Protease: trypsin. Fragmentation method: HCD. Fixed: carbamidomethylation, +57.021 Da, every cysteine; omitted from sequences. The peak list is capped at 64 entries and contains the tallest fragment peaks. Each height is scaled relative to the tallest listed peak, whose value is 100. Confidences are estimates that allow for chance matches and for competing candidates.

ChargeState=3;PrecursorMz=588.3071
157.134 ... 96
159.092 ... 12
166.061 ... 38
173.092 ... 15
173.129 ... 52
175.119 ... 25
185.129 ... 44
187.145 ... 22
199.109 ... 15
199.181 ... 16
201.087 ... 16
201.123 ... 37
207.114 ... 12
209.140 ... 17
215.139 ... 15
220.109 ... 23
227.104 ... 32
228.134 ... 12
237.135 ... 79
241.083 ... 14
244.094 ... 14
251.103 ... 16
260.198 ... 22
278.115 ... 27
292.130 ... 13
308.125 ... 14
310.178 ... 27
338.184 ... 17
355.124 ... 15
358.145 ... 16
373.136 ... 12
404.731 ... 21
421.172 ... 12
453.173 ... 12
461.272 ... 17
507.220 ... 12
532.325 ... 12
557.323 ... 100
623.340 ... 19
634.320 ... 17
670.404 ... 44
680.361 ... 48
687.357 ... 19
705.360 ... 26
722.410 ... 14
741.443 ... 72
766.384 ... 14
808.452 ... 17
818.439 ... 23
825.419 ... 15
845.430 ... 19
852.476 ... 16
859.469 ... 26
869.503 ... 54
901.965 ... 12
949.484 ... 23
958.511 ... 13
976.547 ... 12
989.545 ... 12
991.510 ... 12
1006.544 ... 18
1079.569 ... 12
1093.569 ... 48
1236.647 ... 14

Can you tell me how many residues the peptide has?
15 residues in total.

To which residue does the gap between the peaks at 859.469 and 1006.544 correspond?
A gap of 147.075 fits phenylalanine (F), residue mass 147.068.

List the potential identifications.
LAEENLSFHVAELYK [very strong]

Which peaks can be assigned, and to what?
{"y2": 310.178, "y5": 623.340, "y6": 722.410, "y7": 859.469, "y8": 1006.544, "y9": 1093.569, "y14++": 825.419, "b2": 185.129, "a2": 157.134}
Further peaks fit a co-eluting peptide: SGYQALPWVR, 2+, precursor 588.81. Ions: y1 175.119, b3 308.125, b5 507.220, y4 557.323, y5 670.404, y6 741.443, y7 869.503